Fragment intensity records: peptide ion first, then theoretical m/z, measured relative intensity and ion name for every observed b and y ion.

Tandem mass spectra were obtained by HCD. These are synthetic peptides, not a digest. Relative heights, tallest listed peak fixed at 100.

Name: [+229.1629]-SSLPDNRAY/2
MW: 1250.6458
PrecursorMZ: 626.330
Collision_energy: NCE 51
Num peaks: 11
182.081 16 y1
253.118 4 y2
317.202 41 b1
404.234 100 b2
409.219 6 y3
517.318 45 b3
523.262 40 y4
638.289 2 y5
729.398 13 b5
735.342 3 y6
843.441 3 b6

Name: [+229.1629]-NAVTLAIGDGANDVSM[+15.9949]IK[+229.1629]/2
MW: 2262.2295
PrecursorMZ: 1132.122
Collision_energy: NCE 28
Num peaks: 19
344.213 11 b1
376.276 52 y1
415.250 27 b2
514.319 63 b3
615.366 38 b4
723.427 20 y4
728.450 54 b5
799.488 70 b6
822.496 25 y5
912.572 100 b7
969.593 15 b8
1084.620 88 b9
1122.603 17 y8
1179.624 60 y9
1351.672 82 y11
1441.748 16 b13
1464.757 25 y12
1535.794 23 y13
1749.925 11 y15

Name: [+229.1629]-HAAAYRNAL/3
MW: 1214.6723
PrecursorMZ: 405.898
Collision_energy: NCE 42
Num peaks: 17
132.102 6 y1
184.118 32 b1^2
203.139 1 y2
219.637 9 b2^2
255.155 4 b3^2
290.674 2 b4^2
367.229 100 b1
438.266 23 b2
450.256 4 b6^2
473.283 5 y4
507.278 2 b7^2
509.303 9 b3
580.340 6 b4
636.346 8 y5
707.383 11 y6
743.404 2 b5
778.421 4 y7

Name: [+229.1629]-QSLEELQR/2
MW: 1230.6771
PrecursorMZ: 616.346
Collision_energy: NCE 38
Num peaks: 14
175.119 100 y1
303.178 11 y2
358.229 43 b1
416.262 41 y3
445.261 28 b2
545.304 24 y4
558.345 24 b3
674.347 6 y5
687.387 41 b4
787.431 7 y6
816.430 58 b5
874.463 23 y7
929.514 16 b6
1057.573 10 b7

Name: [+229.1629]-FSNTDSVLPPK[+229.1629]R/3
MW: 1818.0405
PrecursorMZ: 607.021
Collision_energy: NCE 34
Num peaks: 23
175.119 10 y1
363.745 34 y4^2
377.239 8 b1
420.287 8 y5^2
464.271 4 b2
469.821 3 y6^2
513.337 100 y7^2
570.851 3 y8^2
578.314 5 b3
621.374 2 y9^2
629.430 5 y3
678.396 4 y10^2
679.361 4 b4
721.912 19 y11^2
726.482 38 y4
794.388 42 b5
822.972 10 b11^2
839.566 4 y5
881.420 15 b6
938.635 2 y6
980.489 17 b7
1025.667 2 y7
1093.573 8 b8

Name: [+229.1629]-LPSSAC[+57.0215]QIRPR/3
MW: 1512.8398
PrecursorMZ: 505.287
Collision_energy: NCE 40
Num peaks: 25
175.119 31 y1
271.182 4 y4^2
272.172 40 y2
335.211 3 y5^2
343.254 71 b1
415.227 4 y6^2
428.273 5 y3
440.307 4 b2
450.745 4 y7^2
494.261 7 y8^2
527.339 20 b3
537.777 10 y9^2
586.304 100 y10^2
614.371 36 b4
621.845 3 b9^2
669.415 5 y5
670.371 3 b10^2
685.408 23 b5
829.446 6 y6
845.439 7 b6
973.497 4 b7
987.515 4 y8
1074.547 5 y9
1086.582 1 b8
1171.600 5 y10

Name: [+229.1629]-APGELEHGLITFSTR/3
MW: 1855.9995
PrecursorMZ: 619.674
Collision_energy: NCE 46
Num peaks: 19
175.119 27 y1
276.167 6 y2
301.207 78 b1
363.199 7 y3
398.260 3 b2
455.282 23 b3
482.258 16 b7^2
510.267 9 y4
510.769 16 b8^2
516.285 2 y9^2
584.324 100 b4
611.315 18 y5
697.408 29 b5
724.399 15 y6
826.451 37 b6
837.483 9 y7
894.504 28 y8
1031.563 5 y9
1160.606 1 y10

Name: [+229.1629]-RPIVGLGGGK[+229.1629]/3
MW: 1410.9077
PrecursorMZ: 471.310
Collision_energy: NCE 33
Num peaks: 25
193.639 4 b1^2
217.152 6 y2^2
245.663 6 y3^2
274.174 3 y4^2
298.708 8 b3^2
330.716 3 y5^2
348.242 6 b4^2
376.276 11 y1
376.753 28 b5^2
386.271 9 b1
408.761 1 y7^2
433.297 49 y2
461.805 19 b7^2
490.319 41 y3
513.829 2 y9^2
518.827 3 b9^2
547.340 100 y4
596.408 3 b3
660.424 7 y5
695.477 5 b4
717.446 23 y6
752.498 11 b5
816.514 4 y7
865.582 4 b6
1026.651 2 y9

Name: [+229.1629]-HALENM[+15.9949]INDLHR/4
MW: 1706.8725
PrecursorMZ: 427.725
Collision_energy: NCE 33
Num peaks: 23
156.593 5 y2^2
175.119 21 y1
184.118 10 b1^2
213.135 6 y3^2
219.637 8 b2^2
270.648 2 y4^2
276.179 8 b3^2
312.178 25 y2
327.670 3 y5^2
340.700 22 b4^2
367.229 34 b1
397.722 100 b5^2
425.262 24 y3
438.266 43 b2
457.729 2 y7^2
471.239 27 b6^2
514.751 1 y8^2
540.289 20 y4
551.350 12 b3
654.332 29 y5
680.393 8 b4
767.416 5 y6
794.436 5 b5